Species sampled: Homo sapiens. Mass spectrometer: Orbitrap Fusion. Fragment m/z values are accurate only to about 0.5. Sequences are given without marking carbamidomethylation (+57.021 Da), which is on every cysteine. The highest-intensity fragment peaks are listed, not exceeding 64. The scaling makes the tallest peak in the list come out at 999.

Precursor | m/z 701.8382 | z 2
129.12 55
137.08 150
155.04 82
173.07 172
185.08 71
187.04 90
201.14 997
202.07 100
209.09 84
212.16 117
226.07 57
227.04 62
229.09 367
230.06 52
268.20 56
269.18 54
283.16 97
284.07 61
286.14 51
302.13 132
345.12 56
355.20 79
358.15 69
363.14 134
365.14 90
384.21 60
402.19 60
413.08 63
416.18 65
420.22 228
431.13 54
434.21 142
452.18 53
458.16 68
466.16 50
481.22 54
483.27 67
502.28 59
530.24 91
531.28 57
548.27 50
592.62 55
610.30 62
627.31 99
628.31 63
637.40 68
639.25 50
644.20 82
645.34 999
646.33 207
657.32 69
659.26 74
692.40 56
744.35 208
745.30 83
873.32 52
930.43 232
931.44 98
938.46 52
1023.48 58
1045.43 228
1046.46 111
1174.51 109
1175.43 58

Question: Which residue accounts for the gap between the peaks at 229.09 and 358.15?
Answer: Delta = 129.06; match: glutamate (E) (residue mass 129.04).

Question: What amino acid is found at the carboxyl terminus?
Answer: That is lysine (K).

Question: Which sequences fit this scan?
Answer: DLEDGEVPQHAGK[+8.0142], 0.99

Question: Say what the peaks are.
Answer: 155.04 y1; 212.16 y2; 283.16 y3; 420.22 y4; 548.27 y5; 645.34 y6; 744.35 y7; 930.43 y9; 1045.43 y10; 1174.51 y11; 644.20 y12²⁺; 229.09 b2; 358.15 b3; 659.26 b6; 137.08 y1-H2O; 402.19 y4-H2O; 627.31 y6-H2O; 201.14 a2; 502.28 a5; 530.24 b5 or y5-H2O; 646.33 y6 M+1; 745.30 y7 M+1; 931.44 y9 M+1; 1046.46 y10 M+1; 1175.43 y11 M+1

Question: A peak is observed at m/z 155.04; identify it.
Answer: m/z 155.04 is y1: the last residue (K), charge 1+.